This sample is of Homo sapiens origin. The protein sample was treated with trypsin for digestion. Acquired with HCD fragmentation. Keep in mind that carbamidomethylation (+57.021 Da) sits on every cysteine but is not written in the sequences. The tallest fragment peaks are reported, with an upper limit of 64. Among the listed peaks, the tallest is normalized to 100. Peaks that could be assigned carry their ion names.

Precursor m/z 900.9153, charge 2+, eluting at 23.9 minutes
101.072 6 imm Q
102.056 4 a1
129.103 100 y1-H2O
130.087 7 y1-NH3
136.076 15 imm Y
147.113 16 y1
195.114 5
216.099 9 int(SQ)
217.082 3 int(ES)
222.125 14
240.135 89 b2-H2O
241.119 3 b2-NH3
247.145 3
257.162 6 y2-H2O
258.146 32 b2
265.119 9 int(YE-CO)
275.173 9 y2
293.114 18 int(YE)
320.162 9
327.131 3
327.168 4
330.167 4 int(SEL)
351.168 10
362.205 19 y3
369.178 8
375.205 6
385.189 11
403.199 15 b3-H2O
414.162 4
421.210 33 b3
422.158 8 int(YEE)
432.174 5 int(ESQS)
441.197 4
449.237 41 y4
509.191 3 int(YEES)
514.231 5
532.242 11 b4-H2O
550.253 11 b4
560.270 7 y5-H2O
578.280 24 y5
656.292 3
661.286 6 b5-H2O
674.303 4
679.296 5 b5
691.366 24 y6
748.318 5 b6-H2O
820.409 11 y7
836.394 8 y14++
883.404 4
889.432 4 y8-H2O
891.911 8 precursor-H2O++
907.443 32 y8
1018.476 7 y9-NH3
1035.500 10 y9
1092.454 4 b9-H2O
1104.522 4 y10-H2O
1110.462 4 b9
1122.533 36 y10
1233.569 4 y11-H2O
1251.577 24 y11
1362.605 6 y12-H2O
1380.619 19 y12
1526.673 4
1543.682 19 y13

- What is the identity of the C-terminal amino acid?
  Lysine [K].

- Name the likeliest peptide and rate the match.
  Q[+0.9840]KYEESQSELESSQK (near certain, 99%)

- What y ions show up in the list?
  y1, y2, y3, y4, y5, y6, y7, y8, y9, y10, y11, y12, y13 and y14.

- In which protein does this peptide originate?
  Myosin-6 (MYH6, P13533), residues 1460 to 1474; number of other genes with the same peptide: 1.